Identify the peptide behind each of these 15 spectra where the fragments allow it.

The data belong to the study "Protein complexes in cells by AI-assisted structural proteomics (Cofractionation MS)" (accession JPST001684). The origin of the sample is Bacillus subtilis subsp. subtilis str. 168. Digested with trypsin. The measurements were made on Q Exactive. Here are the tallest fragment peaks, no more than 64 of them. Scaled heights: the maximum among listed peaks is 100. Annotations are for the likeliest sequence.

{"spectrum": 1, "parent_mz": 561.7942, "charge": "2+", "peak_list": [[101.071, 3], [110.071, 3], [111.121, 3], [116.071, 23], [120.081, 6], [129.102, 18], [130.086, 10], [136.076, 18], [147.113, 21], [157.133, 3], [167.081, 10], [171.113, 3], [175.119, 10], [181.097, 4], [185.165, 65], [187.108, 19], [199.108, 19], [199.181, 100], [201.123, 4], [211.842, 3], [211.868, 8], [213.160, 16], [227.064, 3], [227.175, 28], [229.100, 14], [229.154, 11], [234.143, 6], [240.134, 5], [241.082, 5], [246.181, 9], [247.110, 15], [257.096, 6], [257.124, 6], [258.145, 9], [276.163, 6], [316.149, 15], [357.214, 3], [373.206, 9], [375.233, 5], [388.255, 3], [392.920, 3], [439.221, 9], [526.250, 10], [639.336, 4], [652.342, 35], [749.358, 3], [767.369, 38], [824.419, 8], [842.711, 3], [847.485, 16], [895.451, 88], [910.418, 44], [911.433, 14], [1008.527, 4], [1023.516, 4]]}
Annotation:
129.102,y1-18
130.086,y1-17
147.113,y1
234.143,y2
439.221,y7-18^2
749.358,y6-18
767.369,y6
895.451,y7
1008.527,y8
Candidate sequences:
  NIKEM(ox)KESK: leaning, 75%
Measured neutral mass: 1121.574 Da

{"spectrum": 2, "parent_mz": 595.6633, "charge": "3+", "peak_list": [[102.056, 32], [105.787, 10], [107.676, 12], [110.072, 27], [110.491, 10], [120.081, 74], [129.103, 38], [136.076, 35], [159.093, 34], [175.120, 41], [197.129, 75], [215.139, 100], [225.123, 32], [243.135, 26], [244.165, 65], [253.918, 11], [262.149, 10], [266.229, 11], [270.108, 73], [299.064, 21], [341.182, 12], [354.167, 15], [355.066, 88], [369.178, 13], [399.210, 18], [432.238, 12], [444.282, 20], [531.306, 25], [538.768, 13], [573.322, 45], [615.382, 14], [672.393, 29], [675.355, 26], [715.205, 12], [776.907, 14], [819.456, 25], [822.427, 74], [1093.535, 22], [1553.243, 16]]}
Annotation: no assignments
Candidate sequences: unassigned
Measured neutral mass: 1783.968 Da

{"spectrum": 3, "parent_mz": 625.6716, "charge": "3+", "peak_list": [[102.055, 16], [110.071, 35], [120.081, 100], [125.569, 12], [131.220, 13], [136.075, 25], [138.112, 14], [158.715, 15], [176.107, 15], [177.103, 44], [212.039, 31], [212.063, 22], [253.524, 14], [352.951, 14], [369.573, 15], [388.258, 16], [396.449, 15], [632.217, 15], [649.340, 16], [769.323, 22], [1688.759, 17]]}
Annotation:
102.055,E immonium
388.258,y3
Candidate sequences:
  TLNAANEKEM(ox)KQLLQK: tentative, 45%
Measured neutral mass: 1873.993 Da

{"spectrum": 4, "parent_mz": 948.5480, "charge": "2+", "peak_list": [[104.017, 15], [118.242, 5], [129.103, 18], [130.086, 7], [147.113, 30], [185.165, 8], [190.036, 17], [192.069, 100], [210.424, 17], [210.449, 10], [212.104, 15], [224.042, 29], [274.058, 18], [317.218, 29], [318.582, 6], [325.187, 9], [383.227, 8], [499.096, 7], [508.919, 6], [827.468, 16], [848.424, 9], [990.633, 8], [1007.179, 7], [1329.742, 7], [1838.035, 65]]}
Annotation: no assignments
Candidate sequences: no confident match
Measured neutral mass: 1895.081 Da

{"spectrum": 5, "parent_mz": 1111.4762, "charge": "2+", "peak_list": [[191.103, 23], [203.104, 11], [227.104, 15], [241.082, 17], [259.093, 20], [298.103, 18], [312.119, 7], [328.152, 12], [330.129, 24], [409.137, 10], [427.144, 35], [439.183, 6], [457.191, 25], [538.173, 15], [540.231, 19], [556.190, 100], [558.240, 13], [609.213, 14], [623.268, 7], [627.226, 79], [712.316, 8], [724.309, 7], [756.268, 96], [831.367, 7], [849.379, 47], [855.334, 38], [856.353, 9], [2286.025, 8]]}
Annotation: no assignments
Candidate sequences: none found
Measured neutral mass: 2220.938 Da

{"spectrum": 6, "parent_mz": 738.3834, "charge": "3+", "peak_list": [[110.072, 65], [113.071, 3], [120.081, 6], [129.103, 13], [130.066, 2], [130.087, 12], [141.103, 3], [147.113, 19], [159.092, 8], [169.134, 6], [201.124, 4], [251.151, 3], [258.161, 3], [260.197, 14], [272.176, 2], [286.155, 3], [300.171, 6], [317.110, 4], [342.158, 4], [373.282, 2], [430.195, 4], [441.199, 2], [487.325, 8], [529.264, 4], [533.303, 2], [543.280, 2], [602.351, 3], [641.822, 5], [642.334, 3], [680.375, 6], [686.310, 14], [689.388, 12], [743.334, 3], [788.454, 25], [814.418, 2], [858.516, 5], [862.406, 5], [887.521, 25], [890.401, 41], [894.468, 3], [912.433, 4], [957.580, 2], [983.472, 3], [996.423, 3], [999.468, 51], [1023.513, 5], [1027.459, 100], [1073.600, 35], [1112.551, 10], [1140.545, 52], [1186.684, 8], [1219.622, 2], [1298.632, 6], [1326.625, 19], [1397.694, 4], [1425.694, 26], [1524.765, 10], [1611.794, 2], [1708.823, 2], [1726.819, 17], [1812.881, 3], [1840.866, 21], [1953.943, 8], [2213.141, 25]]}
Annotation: no assignments
Candidate sequences: unidentified
Measured neutral mass: 2212.128 Da

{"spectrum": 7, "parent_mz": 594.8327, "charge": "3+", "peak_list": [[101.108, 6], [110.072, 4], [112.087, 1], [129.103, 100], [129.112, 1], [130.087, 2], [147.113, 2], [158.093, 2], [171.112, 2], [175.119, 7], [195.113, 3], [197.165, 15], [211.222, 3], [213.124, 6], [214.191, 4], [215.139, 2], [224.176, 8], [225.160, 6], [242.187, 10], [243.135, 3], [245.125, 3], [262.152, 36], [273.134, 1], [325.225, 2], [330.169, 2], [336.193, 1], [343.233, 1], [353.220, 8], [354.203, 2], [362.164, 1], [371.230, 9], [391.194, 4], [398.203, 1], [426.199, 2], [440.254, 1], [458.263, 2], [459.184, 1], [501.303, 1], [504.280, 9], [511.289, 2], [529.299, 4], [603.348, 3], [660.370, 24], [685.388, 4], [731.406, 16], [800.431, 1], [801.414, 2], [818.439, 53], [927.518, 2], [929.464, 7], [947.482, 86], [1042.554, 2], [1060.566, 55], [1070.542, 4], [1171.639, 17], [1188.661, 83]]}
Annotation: no assignments
Candidate sequences: no peptide assigned
Measured neutral mass: 1781.476 Da

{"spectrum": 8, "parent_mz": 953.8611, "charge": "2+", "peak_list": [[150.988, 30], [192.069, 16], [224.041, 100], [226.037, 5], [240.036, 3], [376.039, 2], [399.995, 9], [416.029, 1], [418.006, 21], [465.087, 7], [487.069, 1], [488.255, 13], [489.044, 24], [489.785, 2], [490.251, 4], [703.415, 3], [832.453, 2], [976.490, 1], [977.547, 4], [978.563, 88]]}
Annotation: no assignments
Candidate sequences: no reliable match
Measured neutral mass: 1905.708 Da

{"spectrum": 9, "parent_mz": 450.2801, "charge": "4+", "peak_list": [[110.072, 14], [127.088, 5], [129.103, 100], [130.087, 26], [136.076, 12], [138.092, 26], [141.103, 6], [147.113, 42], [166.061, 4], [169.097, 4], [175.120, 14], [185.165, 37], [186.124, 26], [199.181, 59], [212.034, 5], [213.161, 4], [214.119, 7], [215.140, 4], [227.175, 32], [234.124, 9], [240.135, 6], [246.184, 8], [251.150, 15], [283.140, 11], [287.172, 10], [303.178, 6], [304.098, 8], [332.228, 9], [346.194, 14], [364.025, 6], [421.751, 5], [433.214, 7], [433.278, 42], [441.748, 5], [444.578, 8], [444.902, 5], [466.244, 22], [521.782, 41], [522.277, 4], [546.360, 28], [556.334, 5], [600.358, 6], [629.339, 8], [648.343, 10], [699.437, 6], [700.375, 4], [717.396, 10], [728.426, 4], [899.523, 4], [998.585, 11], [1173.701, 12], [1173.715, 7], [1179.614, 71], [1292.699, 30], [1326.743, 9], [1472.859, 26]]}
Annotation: no assignments
Candidate sequences: not identified
Measured neutral mass: 1797.091 Da

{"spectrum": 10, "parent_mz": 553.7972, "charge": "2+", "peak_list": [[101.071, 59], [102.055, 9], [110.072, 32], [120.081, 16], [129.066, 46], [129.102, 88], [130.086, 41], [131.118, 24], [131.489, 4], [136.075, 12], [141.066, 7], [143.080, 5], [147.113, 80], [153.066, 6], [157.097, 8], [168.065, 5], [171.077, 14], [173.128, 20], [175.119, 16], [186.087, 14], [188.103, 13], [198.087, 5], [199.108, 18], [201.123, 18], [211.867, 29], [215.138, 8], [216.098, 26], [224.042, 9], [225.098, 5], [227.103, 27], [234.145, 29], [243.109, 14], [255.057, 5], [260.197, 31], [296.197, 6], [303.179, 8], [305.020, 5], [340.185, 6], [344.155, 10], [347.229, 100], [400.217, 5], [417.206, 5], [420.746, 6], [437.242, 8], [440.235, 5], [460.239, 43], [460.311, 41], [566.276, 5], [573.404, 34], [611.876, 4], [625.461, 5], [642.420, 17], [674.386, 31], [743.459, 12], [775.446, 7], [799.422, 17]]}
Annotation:
129.102,y1-18
130.086,y1-17
147.113,y1
188.103,a2
198.087,b2-18
216.098,b2
260.197,y2
347.229,y3
437.242,y8-18^2
Candidate sequences:
  TNIVM(ox)NASLK: tentative, 40%
Measured neutral mass: 1105.580 Da

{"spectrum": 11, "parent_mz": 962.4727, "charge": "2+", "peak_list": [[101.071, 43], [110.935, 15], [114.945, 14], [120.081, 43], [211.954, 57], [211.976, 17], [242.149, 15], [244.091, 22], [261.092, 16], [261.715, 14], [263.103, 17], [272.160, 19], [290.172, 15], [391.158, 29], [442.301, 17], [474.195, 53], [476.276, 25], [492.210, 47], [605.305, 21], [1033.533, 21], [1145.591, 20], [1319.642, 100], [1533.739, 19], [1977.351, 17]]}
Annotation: no assignments
Candidate sequences: unknown
Measured neutral mass: 1922.931 Da

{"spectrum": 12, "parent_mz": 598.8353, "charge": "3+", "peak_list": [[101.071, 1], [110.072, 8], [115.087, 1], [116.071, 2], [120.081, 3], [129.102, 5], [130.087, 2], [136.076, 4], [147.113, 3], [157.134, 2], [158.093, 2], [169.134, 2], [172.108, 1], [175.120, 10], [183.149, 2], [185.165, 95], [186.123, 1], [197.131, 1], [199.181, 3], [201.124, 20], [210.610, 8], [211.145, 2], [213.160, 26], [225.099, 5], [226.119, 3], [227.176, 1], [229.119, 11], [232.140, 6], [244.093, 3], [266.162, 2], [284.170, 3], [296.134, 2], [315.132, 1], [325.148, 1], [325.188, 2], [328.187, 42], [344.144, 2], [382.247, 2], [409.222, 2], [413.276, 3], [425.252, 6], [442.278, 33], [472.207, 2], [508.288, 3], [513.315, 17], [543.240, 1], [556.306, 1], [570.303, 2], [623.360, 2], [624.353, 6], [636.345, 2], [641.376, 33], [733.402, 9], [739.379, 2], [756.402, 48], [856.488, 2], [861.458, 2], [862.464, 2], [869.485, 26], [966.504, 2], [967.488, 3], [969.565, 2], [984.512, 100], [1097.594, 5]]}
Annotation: no assignments
Candidate sequences: none found
Measured neutral mass: 1793.484 Da

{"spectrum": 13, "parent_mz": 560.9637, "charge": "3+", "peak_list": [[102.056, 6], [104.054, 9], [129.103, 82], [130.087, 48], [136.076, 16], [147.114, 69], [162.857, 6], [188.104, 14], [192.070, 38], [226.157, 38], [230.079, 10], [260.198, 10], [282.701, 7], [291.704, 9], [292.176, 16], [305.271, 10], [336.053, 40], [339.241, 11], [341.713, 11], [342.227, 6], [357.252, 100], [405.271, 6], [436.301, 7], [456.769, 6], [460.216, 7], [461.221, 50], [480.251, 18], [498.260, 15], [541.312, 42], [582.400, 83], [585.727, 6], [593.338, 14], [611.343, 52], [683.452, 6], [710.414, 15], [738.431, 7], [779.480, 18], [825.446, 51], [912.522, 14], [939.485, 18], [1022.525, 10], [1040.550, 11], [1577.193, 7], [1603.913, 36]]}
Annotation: no assignments
Candidate sequences: none found
Measured neutral mass: 1679.869 Da

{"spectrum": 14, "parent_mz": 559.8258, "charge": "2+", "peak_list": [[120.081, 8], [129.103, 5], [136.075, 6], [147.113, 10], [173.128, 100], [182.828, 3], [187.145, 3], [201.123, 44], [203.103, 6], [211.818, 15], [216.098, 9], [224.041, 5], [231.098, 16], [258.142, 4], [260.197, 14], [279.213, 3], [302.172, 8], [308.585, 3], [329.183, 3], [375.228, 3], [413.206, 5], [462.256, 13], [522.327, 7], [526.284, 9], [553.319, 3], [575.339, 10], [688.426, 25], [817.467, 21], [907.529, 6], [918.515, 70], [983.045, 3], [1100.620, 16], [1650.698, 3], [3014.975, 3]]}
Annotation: no assignments
Candidate sequences: unassigned
Measured neutral mass: 1117.637 Da

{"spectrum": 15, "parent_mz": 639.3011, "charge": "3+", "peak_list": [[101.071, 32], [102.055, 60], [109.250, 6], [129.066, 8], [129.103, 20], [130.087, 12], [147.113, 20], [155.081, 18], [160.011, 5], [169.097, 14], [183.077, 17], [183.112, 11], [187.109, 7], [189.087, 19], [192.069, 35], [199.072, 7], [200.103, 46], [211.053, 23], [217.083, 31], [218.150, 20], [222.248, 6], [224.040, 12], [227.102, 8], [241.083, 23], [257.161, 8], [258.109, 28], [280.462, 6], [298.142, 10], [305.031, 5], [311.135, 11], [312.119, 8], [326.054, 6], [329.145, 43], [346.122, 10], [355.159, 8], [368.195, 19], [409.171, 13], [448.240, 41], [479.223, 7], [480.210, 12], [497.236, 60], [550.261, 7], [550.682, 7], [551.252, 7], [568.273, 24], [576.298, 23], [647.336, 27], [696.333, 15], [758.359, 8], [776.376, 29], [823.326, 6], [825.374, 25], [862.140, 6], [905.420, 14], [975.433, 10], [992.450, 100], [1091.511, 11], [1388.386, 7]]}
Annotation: no assignments
Candidate sequences: unknown
Measured neutral mass: 1914.881 Da